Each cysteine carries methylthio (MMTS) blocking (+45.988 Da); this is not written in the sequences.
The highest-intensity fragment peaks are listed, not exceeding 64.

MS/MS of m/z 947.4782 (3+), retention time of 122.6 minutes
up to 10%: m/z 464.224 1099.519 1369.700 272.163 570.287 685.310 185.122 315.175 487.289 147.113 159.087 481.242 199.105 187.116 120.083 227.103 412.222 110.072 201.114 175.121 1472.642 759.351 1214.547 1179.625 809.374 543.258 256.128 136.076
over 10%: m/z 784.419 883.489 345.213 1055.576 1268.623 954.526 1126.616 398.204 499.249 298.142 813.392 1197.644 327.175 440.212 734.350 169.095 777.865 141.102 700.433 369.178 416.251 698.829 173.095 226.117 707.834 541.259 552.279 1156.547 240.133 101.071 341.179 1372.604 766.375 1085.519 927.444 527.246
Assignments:
y1 +K 147.113
y3 +PT 345.213
y4 +A 416.251
y5 +A 487.289
y8 +PAE 784.419
y9 +V 883.489
y10 +A 954.526
y11 +T 1055.576
y12 +A 1126.616
y13 +A 1197.644
b3 +ASP 256.128
b5 +AA 398.204
b6 +T 499.249
b7 +A 570.287
b8 +D 685.310
b12 1085.519
b13 +A 1156.547
b15 +TD 1372.604
y13-H2O 1179.625
b6-H2O 481.242
b7-H2O 552.279
b9-H2O 766.375
internal PA-CO 141.102
internal PA 169.095
internal PAA 240.133
internal VTA 272.163
internal PAE 298.142
internal PAAT 341.179
internal PAEA 369.178
internal PAATA 412.222
internal PAEAA 440.212
internal PAATAD 527.246
Sequence: ASPAATADVTEAATDVTAAATAVPAEAAPTK (0.99)
Share of listed intensity explained: 64% | Taxon: Gallus gallus

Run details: Material from Gallus gallus was analysed. Conditions of this sample: strain: specific-pathogen-free White Leghorn; material: spleen; time: 4 days post-infection. Protein cleavage by trypsin. The spectra were recorded on Q Exactive.